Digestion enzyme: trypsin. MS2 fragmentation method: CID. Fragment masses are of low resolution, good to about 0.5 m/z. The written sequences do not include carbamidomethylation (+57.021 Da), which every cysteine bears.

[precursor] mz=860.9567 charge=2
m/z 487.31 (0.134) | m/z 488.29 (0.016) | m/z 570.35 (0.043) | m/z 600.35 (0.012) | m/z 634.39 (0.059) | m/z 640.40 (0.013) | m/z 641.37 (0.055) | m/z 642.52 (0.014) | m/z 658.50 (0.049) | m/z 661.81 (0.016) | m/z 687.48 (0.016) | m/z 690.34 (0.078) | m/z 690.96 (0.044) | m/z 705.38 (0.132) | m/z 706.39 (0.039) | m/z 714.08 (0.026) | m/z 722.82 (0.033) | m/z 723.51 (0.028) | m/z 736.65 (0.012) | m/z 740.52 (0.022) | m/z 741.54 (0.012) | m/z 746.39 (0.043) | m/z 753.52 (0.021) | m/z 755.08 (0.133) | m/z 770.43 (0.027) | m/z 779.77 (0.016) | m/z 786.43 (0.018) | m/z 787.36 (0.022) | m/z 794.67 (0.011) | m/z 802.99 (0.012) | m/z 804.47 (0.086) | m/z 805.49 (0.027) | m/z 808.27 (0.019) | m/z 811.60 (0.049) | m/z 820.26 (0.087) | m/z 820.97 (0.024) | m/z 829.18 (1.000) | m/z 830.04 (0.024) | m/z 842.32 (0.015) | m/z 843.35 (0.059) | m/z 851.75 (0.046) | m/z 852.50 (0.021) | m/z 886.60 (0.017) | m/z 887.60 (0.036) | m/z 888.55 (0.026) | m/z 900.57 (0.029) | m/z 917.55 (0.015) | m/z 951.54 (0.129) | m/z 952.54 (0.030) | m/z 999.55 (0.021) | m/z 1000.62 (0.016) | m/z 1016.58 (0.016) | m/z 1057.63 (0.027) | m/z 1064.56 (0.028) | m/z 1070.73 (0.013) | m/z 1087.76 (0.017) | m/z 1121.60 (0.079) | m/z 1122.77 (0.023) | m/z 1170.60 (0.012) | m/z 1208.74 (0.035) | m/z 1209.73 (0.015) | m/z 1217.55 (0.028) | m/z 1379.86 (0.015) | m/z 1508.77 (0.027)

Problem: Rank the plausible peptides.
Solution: VIEGNSGLFVAM[+15.9949]PSKR
How sure: very strong

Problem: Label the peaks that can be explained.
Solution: 487.31 = y4; 488.29 = y4 iso1; 634.39 = y5; 690.34 = y13²⁺; 705.38 = y6; 706.39 = y6 iso1; 753.52 = b8-NH3; 755.08 = y14²⁺; 770.43 = b8; 787.36 = y7-NH3; 804.47 = y7; 805.49 = y7 iso1; 811.60 = y15²⁺; 900.57 = b9-NH3; 917.55 = b9; 951.54 = y8; 952.54 = y8 iso1; 999.55 = b10-NH3; 1000.62 = b10-NH3 iso1; 1016.58 = b10; 1064.56 = y9; 1121.60 = y10; 1122.77 = y10 iso1; 1208.74 = y11; 1209.73 = y11 iso1; 1217.55 = b12-NH3; 1508.77 = y14

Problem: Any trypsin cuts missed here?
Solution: 1: after K15.

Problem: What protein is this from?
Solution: Putative septation protein SpoVG (spoVG, A6QEF1), residues 36 to 51.

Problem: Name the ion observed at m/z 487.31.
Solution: At m/z 487.31 the ion is y4, which denotes the last 4 residues (PSKR), charge 1+.

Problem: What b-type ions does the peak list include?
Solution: b8, b9 and b10.